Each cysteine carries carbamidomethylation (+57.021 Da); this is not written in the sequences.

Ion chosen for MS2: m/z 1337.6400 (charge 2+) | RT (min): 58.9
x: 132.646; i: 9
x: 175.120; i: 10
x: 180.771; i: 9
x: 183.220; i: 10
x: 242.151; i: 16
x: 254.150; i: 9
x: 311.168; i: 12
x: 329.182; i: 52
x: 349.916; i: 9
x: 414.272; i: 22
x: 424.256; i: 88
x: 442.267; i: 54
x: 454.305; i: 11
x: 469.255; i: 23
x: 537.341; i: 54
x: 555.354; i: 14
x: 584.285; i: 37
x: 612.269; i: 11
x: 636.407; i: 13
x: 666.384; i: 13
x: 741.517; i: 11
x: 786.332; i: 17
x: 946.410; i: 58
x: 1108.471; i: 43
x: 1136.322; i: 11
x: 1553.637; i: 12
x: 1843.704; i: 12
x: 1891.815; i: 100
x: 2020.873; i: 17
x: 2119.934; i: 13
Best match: TVAGIIVEPIQSEGGDNHASDDFFR (probable)
Mods: none
Error: -0.6 ppm
Backbone bonds with an ion: 11 of 24
Source protein: 4-aminobutyrate aminotransferase, mitochondrial (ABAT, P80404)
Position in protein: 286-310
Protein's organism: Homo sapiens
Neutral mass: 2673.265 Da
Assigned peaks:
175.120  y1
469.255  y3
584.285  y4
786.332  y6
1108.471  y9
1553.637  y14
1891.815  y17
946.410  y17^2
2020.873  y18
2119.934  y19
329.182  b4
442.267  b5
555.354  b6
254.150  b3-H2O
311.168  b4-H2O
424.256  b5-H2O
537.341  b6-H2O
636.407  b7-H2O
414.272  a5
242.151  int. IQ

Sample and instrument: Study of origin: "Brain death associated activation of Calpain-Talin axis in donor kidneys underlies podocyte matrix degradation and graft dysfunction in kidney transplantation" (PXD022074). The sample was obtained from Homo sapiens. Sample details: run type: fraction series; material: kidney cortex biopsy, pooled; fraction: gel slice 13. Protease used: trypsin. What were the spectra measured on? Q Exactive HF.